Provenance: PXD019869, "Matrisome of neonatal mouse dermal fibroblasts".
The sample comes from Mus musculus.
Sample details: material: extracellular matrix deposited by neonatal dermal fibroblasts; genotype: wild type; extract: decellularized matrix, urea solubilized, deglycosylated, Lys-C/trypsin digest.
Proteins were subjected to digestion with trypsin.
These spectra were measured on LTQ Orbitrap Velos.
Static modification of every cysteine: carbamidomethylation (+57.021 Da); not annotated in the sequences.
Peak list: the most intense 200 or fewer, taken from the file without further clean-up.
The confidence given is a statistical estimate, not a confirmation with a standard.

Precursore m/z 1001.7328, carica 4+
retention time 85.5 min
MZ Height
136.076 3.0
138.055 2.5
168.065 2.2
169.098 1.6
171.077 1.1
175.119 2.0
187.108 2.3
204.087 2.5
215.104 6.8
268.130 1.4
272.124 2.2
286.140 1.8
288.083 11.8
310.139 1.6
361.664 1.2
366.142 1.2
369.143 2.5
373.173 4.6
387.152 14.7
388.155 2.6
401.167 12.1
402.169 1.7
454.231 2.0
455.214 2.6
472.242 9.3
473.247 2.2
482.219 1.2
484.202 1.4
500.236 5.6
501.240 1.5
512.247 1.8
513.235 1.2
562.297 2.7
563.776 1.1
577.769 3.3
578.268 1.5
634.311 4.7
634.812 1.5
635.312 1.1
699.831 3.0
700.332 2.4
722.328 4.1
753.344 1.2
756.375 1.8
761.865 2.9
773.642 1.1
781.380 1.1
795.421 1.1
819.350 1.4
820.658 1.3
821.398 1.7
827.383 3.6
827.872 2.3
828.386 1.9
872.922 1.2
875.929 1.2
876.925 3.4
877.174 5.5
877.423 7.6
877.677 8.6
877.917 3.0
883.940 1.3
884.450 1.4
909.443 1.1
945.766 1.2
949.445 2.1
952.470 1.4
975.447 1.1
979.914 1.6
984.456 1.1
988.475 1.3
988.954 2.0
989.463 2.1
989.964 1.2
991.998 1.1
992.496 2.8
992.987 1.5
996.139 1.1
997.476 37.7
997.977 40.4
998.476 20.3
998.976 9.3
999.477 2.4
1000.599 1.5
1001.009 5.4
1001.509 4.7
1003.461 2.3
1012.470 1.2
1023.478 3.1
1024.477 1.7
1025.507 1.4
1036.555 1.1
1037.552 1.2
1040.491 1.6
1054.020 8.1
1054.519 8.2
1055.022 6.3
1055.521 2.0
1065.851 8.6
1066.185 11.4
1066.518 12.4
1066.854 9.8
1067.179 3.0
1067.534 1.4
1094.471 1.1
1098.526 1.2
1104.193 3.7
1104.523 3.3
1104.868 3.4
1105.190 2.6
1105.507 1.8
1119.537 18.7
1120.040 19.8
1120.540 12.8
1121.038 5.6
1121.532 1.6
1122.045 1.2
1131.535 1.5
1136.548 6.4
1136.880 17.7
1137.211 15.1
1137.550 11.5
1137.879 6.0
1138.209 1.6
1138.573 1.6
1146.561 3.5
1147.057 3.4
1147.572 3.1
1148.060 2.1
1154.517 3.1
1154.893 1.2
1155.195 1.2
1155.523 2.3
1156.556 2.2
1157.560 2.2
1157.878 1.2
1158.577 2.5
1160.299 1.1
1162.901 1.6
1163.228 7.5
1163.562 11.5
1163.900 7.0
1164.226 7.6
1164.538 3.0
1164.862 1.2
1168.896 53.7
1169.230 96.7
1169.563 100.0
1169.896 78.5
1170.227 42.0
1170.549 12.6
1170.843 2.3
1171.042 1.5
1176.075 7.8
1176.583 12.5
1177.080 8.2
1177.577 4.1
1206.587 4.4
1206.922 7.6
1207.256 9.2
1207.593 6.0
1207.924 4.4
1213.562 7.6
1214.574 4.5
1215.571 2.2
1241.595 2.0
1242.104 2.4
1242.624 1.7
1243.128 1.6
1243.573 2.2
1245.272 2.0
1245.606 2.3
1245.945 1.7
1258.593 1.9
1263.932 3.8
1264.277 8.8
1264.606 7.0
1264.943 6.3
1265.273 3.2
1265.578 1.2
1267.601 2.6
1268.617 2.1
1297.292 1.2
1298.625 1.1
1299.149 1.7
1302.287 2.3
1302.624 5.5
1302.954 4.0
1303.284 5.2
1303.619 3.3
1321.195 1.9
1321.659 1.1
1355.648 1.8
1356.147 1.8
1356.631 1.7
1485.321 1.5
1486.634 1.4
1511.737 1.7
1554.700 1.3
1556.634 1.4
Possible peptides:
- VDGDLPPDSRLENNMLMLPSVRPEDAGTYVCTATNR	0.99
Elemental formula: C167H271N49O59S3 | Calculated mass: 4002.8874 Da | Share of listed intensity explained: 72% | Cleavages seen: 22 of 35 | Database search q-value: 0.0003 | Measured neutral mass: 4002.902 Da
Explained peaks:
* 136.076 = Imm-Y
* 175.119 = y1+
* 187.108 = a2+
* 215.104 = b2+
* 272.124 = b3+
* 286.140 = internal GDL
* 288.083 = internal DGD
* 310.139 = internal PPD
* 361.664 = y6++
* 369.143 = b4-H2O+
* 387.152 = b4+
* 388.155 = b4+ iso1
* 401.167 = internal DGDL
* 402.169 = internal DGDL iso1
* 472.242 = a5+
* 473.247 = a5+ iso1
* 482.219 = b5-H2O+
* 500.236 = b5+
* 501.240 = b5+ iso1
* 562.297 = y5+
* 722.328 = y6+
* 753.344 = b14-NH3++
* 761.865 = b14++
* 821.398 = y7+
* 827.383 = b15++
* 949.445 = b17++
* 984.456 = y8+
* 988.475 = y18-H2O++
* 988.954 = y18-NH3++
* 989.463 = y18-NH3++ iso1
* 989.964 = y18-NH3++ iso2
* 997.476 = y18++
* 997.977 = y18++ iso1
* 998.476 = y18++ iso2
* 998.976 = y18++ iso3
* 1054.020 = y19++
* 1054.519 = y19++ iso1
* 1055.022 = y19++ iso2
* 1055.521 = y19++ iso3
* 1065.851 = y28+++
* 1066.185 = y28+++ iso1
* 1066.518 = y28+++ iso2
* 1066.854 = y28+++ iso3
* 1104.193 = y29+++
* 1104.523 = y29+++ iso1
* 1119.537 = y20++
* 1120.040 = y20++ iso1
* 1120.540 = y20++ iso2
* 1121.038 = y20++ iso3
* 1136.548 = y30+++
* 1136.880 = y30+++ iso1
* 1137.211 = y30+++ iso2
* 1137.550 = y30+++ iso3
* 1138.573 = b21-H2O++
* 1168.896 = y31+++
* 1169.230 = y31+++ iso1
* 1169.563 = y31+++ iso2
* 1169.896 = y31+++ iso3
* 1176.075 = y21++
* 1176.583 = y21++ iso1
* 1177.080 = y21++ iso2
* 1177.577 = y21++ iso3
* 1206.587 = y32+++
* 1206.922 = y32+++ iso1
* 1207.256 = y32+++ iso2
* 1207.593 = y32+++ iso3
* 1213.562 = y11+
* 1214.574 = y11+ iso1
* 1215.571 = y11+ iso2
* 1241.595 = y22++
* 1242.104 = y22++ iso1
* 1263.932 = y34+++
* 1264.277 = y34+++ iso1
* 1264.606 = y34+++ iso2
* 1264.943 = y34+++ iso3
* 1298.625 = y23++
* 1302.287 = y35+++
* 1302.624 = y35+++ iso1
* 1302.954 = y35+++ iso2
* 1303.284 = y35+++ iso3
* 1355.648 = y24++
* 1356.147 = y24++ iso1
* 1554.700 = y14+